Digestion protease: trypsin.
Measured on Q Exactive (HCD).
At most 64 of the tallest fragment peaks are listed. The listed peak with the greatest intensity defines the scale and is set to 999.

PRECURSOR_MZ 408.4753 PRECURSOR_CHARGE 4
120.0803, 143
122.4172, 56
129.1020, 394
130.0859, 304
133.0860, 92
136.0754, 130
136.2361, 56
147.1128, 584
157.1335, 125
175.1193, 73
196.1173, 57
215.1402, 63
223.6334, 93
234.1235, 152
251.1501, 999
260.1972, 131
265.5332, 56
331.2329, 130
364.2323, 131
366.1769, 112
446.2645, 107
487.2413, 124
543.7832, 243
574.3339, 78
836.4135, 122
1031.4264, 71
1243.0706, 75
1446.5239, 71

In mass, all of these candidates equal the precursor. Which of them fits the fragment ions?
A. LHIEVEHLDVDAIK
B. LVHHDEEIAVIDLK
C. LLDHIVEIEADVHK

LHIEVEHLDVDAIK, choice A. How many b and y ions match? 8 for A, 4 for B and 1 for C.

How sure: confident, 99%
Ion assignments: y1-H2O+ 129.1020; y1-NH3+ 130.0859; y1+ 147.1128; y4++ 223.6334; b2+ 251.1501; y2+ 260.1972; y3+ 331.2329; b3+ 364.2323; VEH internal 366.1769; y4+ 446.2645; b9++ 543.7832; b5-H2O+ 574.3339